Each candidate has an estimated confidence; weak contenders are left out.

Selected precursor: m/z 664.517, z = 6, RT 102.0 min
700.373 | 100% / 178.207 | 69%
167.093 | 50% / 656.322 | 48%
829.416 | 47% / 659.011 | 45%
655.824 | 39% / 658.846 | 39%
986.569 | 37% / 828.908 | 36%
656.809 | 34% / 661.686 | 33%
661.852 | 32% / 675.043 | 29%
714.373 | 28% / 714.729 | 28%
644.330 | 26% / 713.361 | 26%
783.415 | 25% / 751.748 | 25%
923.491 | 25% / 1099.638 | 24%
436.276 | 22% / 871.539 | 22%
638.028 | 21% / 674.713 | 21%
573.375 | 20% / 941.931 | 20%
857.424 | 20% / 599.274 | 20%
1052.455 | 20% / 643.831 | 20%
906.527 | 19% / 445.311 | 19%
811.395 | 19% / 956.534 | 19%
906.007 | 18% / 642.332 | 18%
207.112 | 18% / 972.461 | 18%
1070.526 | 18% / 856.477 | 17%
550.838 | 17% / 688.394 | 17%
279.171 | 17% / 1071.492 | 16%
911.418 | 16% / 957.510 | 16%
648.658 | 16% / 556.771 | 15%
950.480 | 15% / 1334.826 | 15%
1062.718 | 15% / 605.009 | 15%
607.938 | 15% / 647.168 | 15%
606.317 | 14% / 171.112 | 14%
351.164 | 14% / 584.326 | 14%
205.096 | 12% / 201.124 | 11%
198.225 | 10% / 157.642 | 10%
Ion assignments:
ion	m/z
y4	445.311
y5	573.375
y9	871.539
y9^2	436.276
y10	986.569
y11	1099.638
y13^2	688.394
y16^2	856.477
y17^2	906.007
y18^2	956.534
y18^3	638.028
y23^3	829.416
b5	584.326
b6	713.361
b8	923.491
b11^2	643.831
b12^2	700.373
b14^2	828.908
b15^2	857.424
a2	207.112
parent-NH3^6	661.686
b11^2 13C	644.330
parent-NH3^6 13C	661.852
Top candidate: SFVHLEPLPHELPC[Carbamidomethyl]GQTQTVQAHYILN[Deamidated]GGALQGLKK (0.90)
Modified residues: carbamidomethylation on C14 and deamidation on N27 | Formula: C179H281N49O52S | Explained intensity: 41% | Bond coverage: 17 of 35 | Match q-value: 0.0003 | Measured neutral mass: 3981.058 Da | Residues the ladder does not order: S1-L5, P7-L8, P9-E11, Q16-Q18, Q21-H23, Y24-I25, G28-L31, G33-K36

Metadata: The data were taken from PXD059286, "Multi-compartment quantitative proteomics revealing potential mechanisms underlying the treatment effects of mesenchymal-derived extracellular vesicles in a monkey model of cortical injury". Taxon: Macaca mulatta. Sample details: material: depleted plasma; health: cortical injury of primary motor cortex; time: 14 days after injury (before second infusion). The peptides result from digestion with trypsin. Mass spectrometer Orbitrap Fusion Lumos, fragmentation HCD.